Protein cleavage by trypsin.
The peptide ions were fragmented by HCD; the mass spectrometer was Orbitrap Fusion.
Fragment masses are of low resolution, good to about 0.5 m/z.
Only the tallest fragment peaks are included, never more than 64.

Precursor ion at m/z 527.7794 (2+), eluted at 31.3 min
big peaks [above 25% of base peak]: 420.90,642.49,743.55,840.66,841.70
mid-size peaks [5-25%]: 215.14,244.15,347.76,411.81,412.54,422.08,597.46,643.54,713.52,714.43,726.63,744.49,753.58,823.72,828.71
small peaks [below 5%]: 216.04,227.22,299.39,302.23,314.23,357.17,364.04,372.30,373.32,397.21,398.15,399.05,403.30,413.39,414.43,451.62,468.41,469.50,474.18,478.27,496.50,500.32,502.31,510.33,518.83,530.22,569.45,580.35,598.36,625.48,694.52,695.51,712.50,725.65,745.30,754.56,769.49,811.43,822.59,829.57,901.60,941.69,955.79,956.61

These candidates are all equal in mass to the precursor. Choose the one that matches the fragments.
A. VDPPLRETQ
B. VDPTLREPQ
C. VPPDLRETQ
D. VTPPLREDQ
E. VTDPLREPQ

(B)

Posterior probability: 99%
Peak assignments:
215.14 → b2
227.22 → y2-NH3
244.15 → y2
420.90 → y7++
625.48 → y5-NH3
642.49 → y5
643.54 → y5 M+1
725.65 → y6-H2O
743.55 → y6
744.49 → y6 M+1
822.59 → y7-H2O
840.66 → y7
841.70 → y7 M+1